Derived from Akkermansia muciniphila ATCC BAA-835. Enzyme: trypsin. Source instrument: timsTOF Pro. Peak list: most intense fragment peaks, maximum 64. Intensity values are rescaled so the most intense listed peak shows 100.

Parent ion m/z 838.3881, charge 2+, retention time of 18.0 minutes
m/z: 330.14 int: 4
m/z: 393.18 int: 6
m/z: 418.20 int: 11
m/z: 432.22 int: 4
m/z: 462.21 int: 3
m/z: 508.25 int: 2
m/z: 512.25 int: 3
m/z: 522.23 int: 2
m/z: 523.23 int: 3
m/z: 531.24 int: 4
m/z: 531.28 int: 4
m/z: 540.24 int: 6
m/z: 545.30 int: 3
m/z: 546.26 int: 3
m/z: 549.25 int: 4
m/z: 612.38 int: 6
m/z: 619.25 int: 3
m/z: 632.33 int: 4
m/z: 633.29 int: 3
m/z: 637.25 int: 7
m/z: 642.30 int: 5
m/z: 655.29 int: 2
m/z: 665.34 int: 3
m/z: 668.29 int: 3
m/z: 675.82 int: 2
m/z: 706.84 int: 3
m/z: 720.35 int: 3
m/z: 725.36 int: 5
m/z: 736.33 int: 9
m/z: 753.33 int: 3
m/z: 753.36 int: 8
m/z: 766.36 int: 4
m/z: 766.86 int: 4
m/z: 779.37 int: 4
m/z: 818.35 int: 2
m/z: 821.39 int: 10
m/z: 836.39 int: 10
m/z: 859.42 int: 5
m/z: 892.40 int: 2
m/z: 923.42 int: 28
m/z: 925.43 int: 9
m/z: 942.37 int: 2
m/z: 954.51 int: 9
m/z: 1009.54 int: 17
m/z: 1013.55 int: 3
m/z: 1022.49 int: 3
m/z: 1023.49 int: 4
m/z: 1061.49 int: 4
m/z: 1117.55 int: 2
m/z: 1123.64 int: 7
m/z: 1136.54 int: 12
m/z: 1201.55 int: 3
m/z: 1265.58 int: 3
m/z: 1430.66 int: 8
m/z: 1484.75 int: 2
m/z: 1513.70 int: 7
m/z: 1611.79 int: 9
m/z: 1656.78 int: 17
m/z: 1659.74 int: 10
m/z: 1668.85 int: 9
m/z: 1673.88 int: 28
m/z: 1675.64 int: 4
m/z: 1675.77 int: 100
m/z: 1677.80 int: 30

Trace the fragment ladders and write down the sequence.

The precursor ion at m/z 838.3881 carries charge 2+, so its neutral mass is 1674.762 Da.

Series: y; read from: C-terminus; start: water plus a proton (19.018):
y? 418.20: +399.18 = a gap of unknown composition
y? 531.28: +113.08 = L/I
y? 632.33: +101.05 = T
y? 779.37: +147.04 = M(+15.99)
y? 836.39: +57.02 = G
y? 923.42: +87.03 = S
y? 1022.49: +99.07 = V
y? 1136.54: +114.05 = N
y? 1430.66: +294.12 = possibly F + F, or F + M(+15.99), or M + Y
Gap from the last y ion to MH+: 245.11 = a gap of unknown composition

With a proton (1.007) as the starting point, the b ladder from the N-terminus reads:
b? 393.18: +392.17 = a gap of unknown composition
b? 540.24: +147.06 = F
b? 753.36: +213.12 = possibly G + R, or N + V

Given the precursor mass, the b ion at 393.18 and the y ion at 1430.66 break bonds that are 147.06 apart: F

Reading, N- to C-terminus: (245.11 Da)FFNVSGM[+15.9949]TL(399.18 Da) (unresolved stretches are given as masses). Each L may be isoleucine.

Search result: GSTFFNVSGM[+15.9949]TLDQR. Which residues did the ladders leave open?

The gap of 245.11 is GST, calculated 245.101.
The gap of 399.18 is DQR, calculated 399.187.
Calculated mass 1674.767 Da; observed 1674.762 Da.

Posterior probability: 0.99
Ion assignments: 393.18: b4, 418.20: y3, 462.21: y8^2, 508.25: internal FFNV, 512.25: a5, 522.23: b5-H2O, 531.28: y4, 540.24: b5, 632.33: y5, 633.29: y11-H2O^2, 637.25: b6-NH3, 642.30: y11^2, 706.84: y12-H2O^2, 725.36: a7, 736.33: b7-NH3, 753.36: b7, 766.36: y13^2, 779.37: y6, 836.39: y7, 859.42: y8-CH4SO, 923.42: y8, 1022.49: y9, 1136.54: y10, 1265.58: y11-H2O, 1430.66: y12, 1513.70: y13-H2O, 1675.77: precursor